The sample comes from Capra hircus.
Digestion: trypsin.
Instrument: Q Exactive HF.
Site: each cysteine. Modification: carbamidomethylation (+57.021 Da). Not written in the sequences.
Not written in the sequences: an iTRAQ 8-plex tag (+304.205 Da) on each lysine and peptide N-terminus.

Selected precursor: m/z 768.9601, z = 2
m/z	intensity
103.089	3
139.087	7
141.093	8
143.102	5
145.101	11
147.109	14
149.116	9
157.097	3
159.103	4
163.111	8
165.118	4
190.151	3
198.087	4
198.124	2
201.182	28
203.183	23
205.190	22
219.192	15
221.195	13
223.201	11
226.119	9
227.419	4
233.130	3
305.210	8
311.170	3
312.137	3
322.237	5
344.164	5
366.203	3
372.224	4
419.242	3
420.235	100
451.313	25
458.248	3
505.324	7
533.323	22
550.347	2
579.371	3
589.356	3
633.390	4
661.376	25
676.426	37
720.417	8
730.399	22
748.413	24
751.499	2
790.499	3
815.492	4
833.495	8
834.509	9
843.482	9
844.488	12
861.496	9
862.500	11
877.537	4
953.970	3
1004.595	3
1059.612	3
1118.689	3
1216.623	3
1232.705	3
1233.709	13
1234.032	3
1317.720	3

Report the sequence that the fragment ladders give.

Taking the precursor at m/z 768.9601 with its charge of 2+, we get a neutral mass of 1535.906 Da.

y series, C-terminal end first, starting from the mass of water plus a proton (19.018):
y1 451.313: +432.295 = K(+304.21)
y2 579.371: +128.058 = Q
y3 676.426: +97.055 = P
y? 1004.595: +328.169 = a gap, not read here
Final y -> MH+: 532.32 = possibly D + L/I, or E + V, or M + P, after taking off the terminal +304.21

Starting from a proton (1.007), the b series reads from the N-terminus:
b1 420.235: +419.228 = D with the terminal +304.21
b2 533.323: +113.088 = L/I
b3 661.376: +128.053 = Q
b4 748.413: +87.037 = S
b5 861.496: +113.083 = L/I
Delta mass, final b ion to full peptide (MH+ minus water): 657.41 = a gap, not read here

With a calculated mass of 1535.913 Da, DIQSLPQK is the matched peptide. The steps do not tell L from I, so the letters chosen there are not shown by the ladders.

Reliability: confident, 99%
Ions assigned: y1 = 451.31, y2 = 579.37, y3 = 676.43, y6 = 1004.60, b1 = 420.24, b2 = 533.32, b3 = 661.38, b4 = 748.41, b5 = 861.50, y7-H2O++ = 550.35, b4-H2O = 730.40, b5-H2O = 843.48, a2 = 505.32, a3 = 633.39, a4 = 720.42, a5 = 833.50, whole tag = 305.21